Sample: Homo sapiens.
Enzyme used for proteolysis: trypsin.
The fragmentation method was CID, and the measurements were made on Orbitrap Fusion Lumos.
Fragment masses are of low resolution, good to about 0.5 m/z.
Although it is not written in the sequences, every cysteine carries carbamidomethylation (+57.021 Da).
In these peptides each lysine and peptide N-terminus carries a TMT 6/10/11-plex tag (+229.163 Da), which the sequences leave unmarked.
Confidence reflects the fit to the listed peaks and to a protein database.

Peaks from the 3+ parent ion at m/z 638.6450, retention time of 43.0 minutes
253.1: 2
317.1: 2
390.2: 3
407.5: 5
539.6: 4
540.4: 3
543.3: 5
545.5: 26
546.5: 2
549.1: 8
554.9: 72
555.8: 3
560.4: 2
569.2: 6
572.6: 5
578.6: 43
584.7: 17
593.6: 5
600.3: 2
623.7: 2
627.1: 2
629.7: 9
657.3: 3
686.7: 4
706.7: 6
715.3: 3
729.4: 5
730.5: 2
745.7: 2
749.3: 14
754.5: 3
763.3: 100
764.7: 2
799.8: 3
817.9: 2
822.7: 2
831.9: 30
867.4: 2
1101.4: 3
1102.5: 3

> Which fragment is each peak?
y_2 253.1 | y_3 390.2 | y_6 657.3 | y_7²⁺ 407.5 | b_1 317.1 | b_3 543.3 | b_4 600.3 | b_5 729.4 | b_8 1101.4 | b_9²⁺ 629.7 | b_11²⁺ 706.7 | b_12²⁺ 763.3 | b_13³⁺ 554.9 | b_14³⁺ 578.6 | y_10-H2O²⁺ or y_10-NH3²⁺ 584.7 | b_5+i 730.5

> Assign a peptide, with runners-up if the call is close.
1. SPEGEQEDRPGLHAY (confidence 99%)

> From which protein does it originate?
Lymphocyte-specific protein 1 (LSP1, P33241), residues 111 to 125.

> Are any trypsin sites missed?
No missed sites.

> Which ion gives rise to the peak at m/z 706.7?
Assignment for m/z 706.7: b_11²⁺, i.e. the first 11 residues (SPEGEQEDRPG), charge 2+.